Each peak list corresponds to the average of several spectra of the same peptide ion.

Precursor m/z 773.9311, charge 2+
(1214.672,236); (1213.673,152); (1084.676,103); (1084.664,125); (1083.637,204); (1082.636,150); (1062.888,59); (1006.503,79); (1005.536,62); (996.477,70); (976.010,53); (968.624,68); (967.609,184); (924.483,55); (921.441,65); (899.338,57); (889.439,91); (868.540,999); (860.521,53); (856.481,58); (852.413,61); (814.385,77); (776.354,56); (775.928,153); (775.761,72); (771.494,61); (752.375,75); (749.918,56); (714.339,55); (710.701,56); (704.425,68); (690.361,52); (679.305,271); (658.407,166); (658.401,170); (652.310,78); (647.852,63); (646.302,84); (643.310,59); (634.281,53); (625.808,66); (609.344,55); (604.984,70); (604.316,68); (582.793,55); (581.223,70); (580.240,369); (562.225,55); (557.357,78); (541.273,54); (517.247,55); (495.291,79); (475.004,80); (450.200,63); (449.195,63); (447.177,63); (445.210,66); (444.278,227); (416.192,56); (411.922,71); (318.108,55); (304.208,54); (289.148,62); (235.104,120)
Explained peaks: 235.104: b2 | 444.278: y4 | 445.210: VMDV internal | 557.357: y5 | 562.225: b5-H2O | 580.240: b5 | 658.407: y6 | 679.305: b6 | 771.494: y7 | 776.354: b7 | 868.540: y8 | 889.439: b8 | 967.609: y9 | 968.624: y9 iso1 | 1082.636: y10 | 1213.673: y11
Peptide: YAVMDVPITLPSLK [0.99]
Chemical formula: C72H119N15O20S
Monoisotopic mass: 1545.8477 Da

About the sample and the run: Organism of origin: Zea mays. Method used for fragmentation: CID.